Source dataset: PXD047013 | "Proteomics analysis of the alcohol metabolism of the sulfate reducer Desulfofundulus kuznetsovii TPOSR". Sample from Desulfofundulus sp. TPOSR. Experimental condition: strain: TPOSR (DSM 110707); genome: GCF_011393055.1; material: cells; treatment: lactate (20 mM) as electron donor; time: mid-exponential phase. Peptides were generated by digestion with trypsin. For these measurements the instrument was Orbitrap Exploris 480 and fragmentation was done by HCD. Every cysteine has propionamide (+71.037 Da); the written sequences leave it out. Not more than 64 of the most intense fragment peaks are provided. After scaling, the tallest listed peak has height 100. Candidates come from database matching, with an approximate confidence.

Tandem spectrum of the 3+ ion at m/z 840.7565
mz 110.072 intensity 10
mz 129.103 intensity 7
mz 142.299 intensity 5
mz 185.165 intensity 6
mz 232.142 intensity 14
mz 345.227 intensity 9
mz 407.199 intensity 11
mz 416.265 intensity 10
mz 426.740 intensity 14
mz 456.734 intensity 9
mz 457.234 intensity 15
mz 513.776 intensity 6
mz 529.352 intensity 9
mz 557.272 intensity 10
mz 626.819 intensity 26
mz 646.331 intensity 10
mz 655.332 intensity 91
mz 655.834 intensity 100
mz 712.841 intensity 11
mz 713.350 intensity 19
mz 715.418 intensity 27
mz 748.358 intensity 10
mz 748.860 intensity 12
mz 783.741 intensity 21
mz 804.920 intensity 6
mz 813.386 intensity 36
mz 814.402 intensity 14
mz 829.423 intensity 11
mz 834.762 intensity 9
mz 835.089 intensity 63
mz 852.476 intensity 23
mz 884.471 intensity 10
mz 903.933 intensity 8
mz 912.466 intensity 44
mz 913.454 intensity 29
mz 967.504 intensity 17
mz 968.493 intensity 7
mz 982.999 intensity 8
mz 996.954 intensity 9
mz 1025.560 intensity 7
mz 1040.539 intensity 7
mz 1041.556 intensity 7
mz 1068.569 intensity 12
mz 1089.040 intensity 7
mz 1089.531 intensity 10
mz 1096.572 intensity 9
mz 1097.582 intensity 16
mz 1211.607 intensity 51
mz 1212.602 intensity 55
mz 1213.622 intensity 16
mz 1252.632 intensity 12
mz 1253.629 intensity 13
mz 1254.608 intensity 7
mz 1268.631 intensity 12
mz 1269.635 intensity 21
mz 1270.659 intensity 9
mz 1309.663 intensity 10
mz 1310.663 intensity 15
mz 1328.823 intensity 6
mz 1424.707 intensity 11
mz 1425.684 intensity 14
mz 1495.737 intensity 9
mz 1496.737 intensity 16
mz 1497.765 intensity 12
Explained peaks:
232.142 y2
345.227 y3
416.265 y4
529.352 y5
715.418 y7
852.476 y8
426.740 y8(2+)
967.504 y9
1252.632 y12
626.819 y12(2+)
1309.663 y13
655.332 y13(2+)
1424.707 y14
712.841 y14(2+)
1495.737 y15
748.358 y15(2+)
804.920 y16(2+)
557.272 b5
813.386 b8
407.199 b8(2+)
912.466 b9
456.734 b9(2+)
1025.560 b10
1096.572 b11
1211.607 b12
1268.631 b13
646.331 y13-H2O(2+)
834.762 p-H2O(3+)
835.089 p-NH3(3+)
110.072 immonium H
655.834 y13(2+)+i
748.860 y15(2+)+i
1212.602 b12+i
1253.629 y12+i
1310.663 y13+i
1496.737 y15+i
Interpretation: GDRVEAGQVIADGPSTDHGELALGR, firm
Molecular formula: C104H170N34O39
Calculated mass: 2519.2364 Da
Precursor mass error: +4.5 ppm
Backbone bonds with an ion: 14 of 24
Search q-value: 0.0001
Source protein: DNA-directed RNA polymerase subunit beta (rpoB, A0A1M6LZP6)
Position in protein: 661-685
Precursor neutral mass: 2519.248 Da
Order taken from the database: G1-E5, A6-Q8, P14-T16, G19-E20, G24-R25